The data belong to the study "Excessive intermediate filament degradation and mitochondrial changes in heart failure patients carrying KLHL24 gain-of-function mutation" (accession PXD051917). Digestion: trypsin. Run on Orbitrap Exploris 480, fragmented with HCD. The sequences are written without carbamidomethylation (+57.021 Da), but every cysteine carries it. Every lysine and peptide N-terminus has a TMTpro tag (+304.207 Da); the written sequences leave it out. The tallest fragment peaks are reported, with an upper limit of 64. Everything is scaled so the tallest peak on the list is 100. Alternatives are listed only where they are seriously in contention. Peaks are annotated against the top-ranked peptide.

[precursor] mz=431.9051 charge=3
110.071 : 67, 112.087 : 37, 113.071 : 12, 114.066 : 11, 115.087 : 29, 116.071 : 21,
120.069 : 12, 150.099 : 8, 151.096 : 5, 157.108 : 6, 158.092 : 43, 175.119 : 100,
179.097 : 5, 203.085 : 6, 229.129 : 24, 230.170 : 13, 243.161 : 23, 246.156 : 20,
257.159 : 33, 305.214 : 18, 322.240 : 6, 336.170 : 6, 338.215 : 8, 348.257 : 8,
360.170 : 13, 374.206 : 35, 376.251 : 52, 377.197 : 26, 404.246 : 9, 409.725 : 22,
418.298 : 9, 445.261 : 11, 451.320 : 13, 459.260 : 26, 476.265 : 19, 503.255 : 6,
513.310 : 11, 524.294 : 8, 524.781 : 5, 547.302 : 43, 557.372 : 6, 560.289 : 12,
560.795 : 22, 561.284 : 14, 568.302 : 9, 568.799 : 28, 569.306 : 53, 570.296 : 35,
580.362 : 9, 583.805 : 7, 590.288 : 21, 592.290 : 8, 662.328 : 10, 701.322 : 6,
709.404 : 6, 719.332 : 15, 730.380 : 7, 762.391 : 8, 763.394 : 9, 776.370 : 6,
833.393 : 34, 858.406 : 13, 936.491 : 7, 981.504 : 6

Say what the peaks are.
y1 +R 175.12; y2 +A 246.16; y3 +M 377.20; y4 +V 476.27; y5 +A 547.30; y6 +D 662.33; y7 +N 776.37; y8 +G 833.39; b4++ 374.21; b5++ +A 409.73; b6++ +V 459.26; b7++ +M 524.78; y1-H2O 157.11; y1-NH3 158.09; y2-NH3 229.13; y3-NH3 360.17; b4-NH3 730.38; imm(R-NH3) 112.09; cleaved tag 305.21

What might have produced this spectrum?
RGNDAVMAR (secure, 99%)

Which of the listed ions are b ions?
b4, b5, b6 and b7.

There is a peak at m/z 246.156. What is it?
Peak at m/z 246.156, assigned y2: the last 2 residues (AR), charge 1+.

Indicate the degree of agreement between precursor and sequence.
Against the calculated m/z of 431.9054, the error is -0.7 ppm.